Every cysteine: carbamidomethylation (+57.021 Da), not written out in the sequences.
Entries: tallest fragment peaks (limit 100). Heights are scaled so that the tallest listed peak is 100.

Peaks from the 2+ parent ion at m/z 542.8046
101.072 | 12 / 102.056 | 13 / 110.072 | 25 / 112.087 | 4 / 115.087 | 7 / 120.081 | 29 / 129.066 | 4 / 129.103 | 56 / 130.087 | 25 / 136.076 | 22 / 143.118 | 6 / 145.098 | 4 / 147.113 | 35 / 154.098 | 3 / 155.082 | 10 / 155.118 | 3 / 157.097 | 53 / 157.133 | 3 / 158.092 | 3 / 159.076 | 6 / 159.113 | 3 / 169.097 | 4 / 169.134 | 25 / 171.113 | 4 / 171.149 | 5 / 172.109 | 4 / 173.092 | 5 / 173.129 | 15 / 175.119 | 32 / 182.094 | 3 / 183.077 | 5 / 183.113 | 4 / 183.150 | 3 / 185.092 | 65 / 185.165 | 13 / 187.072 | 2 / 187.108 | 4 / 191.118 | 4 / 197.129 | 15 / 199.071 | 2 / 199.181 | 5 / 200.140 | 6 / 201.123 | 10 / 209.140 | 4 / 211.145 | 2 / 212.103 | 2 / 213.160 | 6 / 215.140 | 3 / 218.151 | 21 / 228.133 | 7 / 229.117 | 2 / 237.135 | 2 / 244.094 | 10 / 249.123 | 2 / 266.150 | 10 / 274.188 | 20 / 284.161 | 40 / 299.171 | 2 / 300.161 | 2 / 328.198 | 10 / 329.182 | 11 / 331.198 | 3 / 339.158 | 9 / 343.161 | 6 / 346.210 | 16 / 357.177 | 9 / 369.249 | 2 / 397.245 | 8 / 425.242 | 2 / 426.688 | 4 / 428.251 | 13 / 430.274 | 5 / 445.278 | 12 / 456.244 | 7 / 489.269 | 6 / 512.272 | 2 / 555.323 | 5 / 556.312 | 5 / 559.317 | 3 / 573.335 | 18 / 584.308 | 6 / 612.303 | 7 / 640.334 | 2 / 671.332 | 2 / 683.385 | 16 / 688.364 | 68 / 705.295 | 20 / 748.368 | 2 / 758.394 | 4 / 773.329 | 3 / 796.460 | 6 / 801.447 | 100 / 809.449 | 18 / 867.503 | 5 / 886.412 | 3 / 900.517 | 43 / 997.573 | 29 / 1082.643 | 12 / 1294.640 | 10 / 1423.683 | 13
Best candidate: SPVLDQVQAK [0.99]
Modifications: none
Elemental formula: C47H81N13O16
Theoretical neutral mass: 1083.5924 Da
Matched intensity: 64%
Precursor neutral mass: 1083.595 Da
Peak identities: 101.072 (Q immonium), 129.103 (y1-H2O), 130.087 (y1-NH3), 147.113 (y1), 157.097 (a2), 169.134 (internal PV-CO), 185.092 (b2), 185.165 (internal VL-CO), 197.129 (internal PV), 200.140 (y2-H2O), 201.123 (y2-NH3), 213.160 (internal VL), 218.151 (y2), 228.133 (internal QV), 229.117 (internal LD), 244.094 (internal DQ), 266.150 (b3-H2O), 284.161 (b3), 299.171 (internal VQA), 328.198 (y3-H2O), 329.182 (y3-NH3), 343.161 (internal DQV), 346.210 (y3), 357.177 (internal LDQ), 369.249 (a4), 397.245 (b4), 425.242 (internal PVLD), 428.251 (y4-NH3), 445.278 (y4), 456.244 (internal VLDQ), 512.272 (b5), 556.312 (y5-NH3), 573.335 (y5), 640.334 (b6), 671.332 (y6-NH3), 688.364 (y6), 801.447 (y7), 900.517 (y8), 997.573 (y9)

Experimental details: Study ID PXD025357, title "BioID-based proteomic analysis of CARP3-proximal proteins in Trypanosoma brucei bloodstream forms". The sample was obtained from Trypanosoma brucei. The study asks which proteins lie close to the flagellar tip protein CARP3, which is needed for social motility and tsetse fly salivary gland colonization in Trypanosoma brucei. Conditions of this sample: material: cells; time: bloodstream form. The protease here was trypsin. Acquisition was done on Q Exactive. Fragment peaks have been charge-reduced to 1+ wherever their charge could be determined.